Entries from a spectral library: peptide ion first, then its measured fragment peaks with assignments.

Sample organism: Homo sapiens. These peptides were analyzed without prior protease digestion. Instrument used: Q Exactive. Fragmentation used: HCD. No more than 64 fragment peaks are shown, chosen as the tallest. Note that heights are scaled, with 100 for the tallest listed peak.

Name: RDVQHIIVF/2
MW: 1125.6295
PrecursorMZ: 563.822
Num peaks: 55
84.044 2 immonium Q-NH3
84.080 4
86.096 54 immonium L/I
86.101 7
86.104 1
89.059 5
101.070 2 immonium Q
102.054 1
102.090 3
104.069 2
110.070 11 immonium H
120.079 7 immonium F
122.080 2
129.102 5
132.102 5
133.086 7
136.074 4
147.100 2
159.076 1
166.053 3
166.086 6 y_1
177.111 3
185.165 8 int IV-CO
187.070 2
213.160 9 int IV
215.138 2
221.128 14
227.173 2 int II
233.148 2
249.122 1
265.155 11 y_2
284.682 1
304.666 8
318.664 76 b_5²⁺
361.208 17
375.206 100 b_6²⁺
391.744 3
417.750 12
431.748 61 b_7²⁺
463.228 5
467.286 4
481.283 15 b_8²⁺
499.263 9 b_4
516.221 2
516.317 1
554.300 1
554.806 3
608.334 2
636.321 47 b_5
712.345 2
721.407 6 a_6
749.405 20 b_6
834.491 4 a_7
862.492 11 b_7
877.393 4
Confidence: 95%

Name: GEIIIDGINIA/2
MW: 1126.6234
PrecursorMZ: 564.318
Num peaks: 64
86.097 100 immonium L/I
87.045 8
87.056 6 immonium N
89.060 29
90.056 4 y_1
101.060 3
104.071 6
113.060 8
119.049 6
120.081 7
122.081 7
129.055 4
129.091 5
131.070 30
132.102 5
133.086 35
134.081 3
136.076 3
138.096 3
141.066 3
147.102 45
149.081 21
159.076 6 a_2
177.112 16
185.117 5
187.071 16 b_2
187.096 3
199.180 4
200.139 9
203.127 8
203.141 3 y_2
205.107 5
221.138 8
223.118 4
227.176 4
228.134 12
246.206 8
255.155 9
272.160 6 a_3
285.155 5 int GIN
286.139 5 int IDG
300.155 37 b_3
353.218 2
371.227 3
385.244 5 a_4
399.223 5 int IIDG
400.182 8 int DGIN
413.239 16 b_4
468.245 3
485.270 4
496.239 4
512.309 3
513.265 14
526.325 3 b_5
547.335 5
581.330 2
585.287 4 y_6-NH3
609.326 3
626.350 6
698.372 8 b_7
739.434 4
811.459 4 b_8
812.420 4
925.505 3 b_9
Confidence: 99%

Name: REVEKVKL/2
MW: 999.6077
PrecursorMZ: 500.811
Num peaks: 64
70.066 15
72.081 17 immonium V
74.061 4
84.045 6 immonium E-H2O
84.081 28 immonium K-NH3
86.097 24 immonium L/I
101.071 7
102.055 5 immonium E
104.071 6
110.072 17
115.087 4
122.081 6
129.102 100
132.102 6 y_1
157.109 4
173.092 8
201.087 11
201.123 3
226.119 4
228.171 7
229.118 7
240.134 3
243.170 4 y_2-NH3
246.144 3
247.627 9
260.197 35 y_2
333.178 4
337.173 3
347.175 8
357.219 3
359.265 3 y_3
362.212 7 b_6-H2O²⁺
370.244 4
371.218 6 b_6²⁺
381.687 5
390.690 5
422.238 9
429.232 3
435.265 69 b_7²⁺
444.276 22
444.767 6
447.244 4
451.246 18
477.809 5
479.260 5
482.803 8
491.814 9
492.290 9
492.770 5
494.248 8
514.264 6 b_4
531.251 18
542.308 6
565.282 4
606.302 7
642.358 27 b_5
684.341 6
713.430 16 a_6
723.412 12 b_6-H2O
724.405 5 b_6-NH3
741.424 50 b_6
756.360 9
806.414 4
871.386 4
Confidence: 95%

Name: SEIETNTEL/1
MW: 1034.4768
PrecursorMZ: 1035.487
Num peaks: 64
73.065 15
84.082 17
86.097 33 immonium L/I
129.102 40
147.102 71
216.098 34
217.082 38 b_2
226.155 33
231.099 19
243.134 32 y_2-H2O
317.144 25 int TNT
326.178 18
327.130 19 int ETN-H2O
330.166 35 b_3
344.181 37 y_3-H2O
345.142 19 int ETN
362.191 15 y_3
374.139 13
428.177 30
429.158 18
446.188 31 int ETNT
458.227 25 y_4-H2O
459.210 52 b_4
527.354 42
540.204 12
542.246 39 b_5-H2O
557.224 14
558.224 20
559.274 33 y_5-H2O
560.256 57 b_5
575.234 14
577.282 22 y_5
578.825 26
641.278 13
656.288 20 b_6-H2O
670.309 12
671.285 15
674.299 14 b_6
687.267 13
705.275 21
725.384 26
740.314 17
757.333 32 b_7-H2O
758.326 21 b_7-NH3
775.343 36 b_7
788.305 27
796.418 13
806.324 20
841.393 14
868.370 13
869.362 25
886.379 25 b_8-H2O
887.373 51 b_8-NH3
888.515 17
904.399 14 b_8
905.383 21
927.514 100
970.535 28
971.474 25
1000.461 14
1016.548 33
1017.521 39
1018.477 32
1046.547 12
Confidence: 99%

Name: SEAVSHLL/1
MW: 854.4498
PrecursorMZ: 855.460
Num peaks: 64
64.917 11
70.066 35
72.082 23 immonium V
73.066 30
75.045 12
84.081 24
86.097 41 immonium L/I
104.071 17
110.072 25 immonium H
120.081 11
122.081 15
129.102 38
131.070 11
132.102 8 y_1
136.076 11
147.102 74
149.081 16
169.132 12
174.113 14
183.065 8
186.088 26
197.129 35
221.139 7
225.098 14
240.133 8
242.151 9
243.134 11
251.152 8
260.161 9
288.119 9 b_3
288.193 10
296.197 46
312.155 15
338.181 11 int SHL
355.127 11
367.235 27
372.152 23
382.246 36 y_3
383.194 13
411.226 13
426.198 15
443.190 9
469.207 9
469.280 35 y_4
471.221 17
481.280 9
482.263 29
484.314 64
485.218 9
544.808 18
545.310 13
553.300 8
565.275 8
568.271 63
583.281 21 a_6
593.268 31 b_6-H2O
611.278 41 b_6
613.275 14
639.384 8 y_6
667.341 100
696.367 17 a_7
724.363 62 b_7
738.377 38
837.450 12 precursor-H2O
Confidence: 95%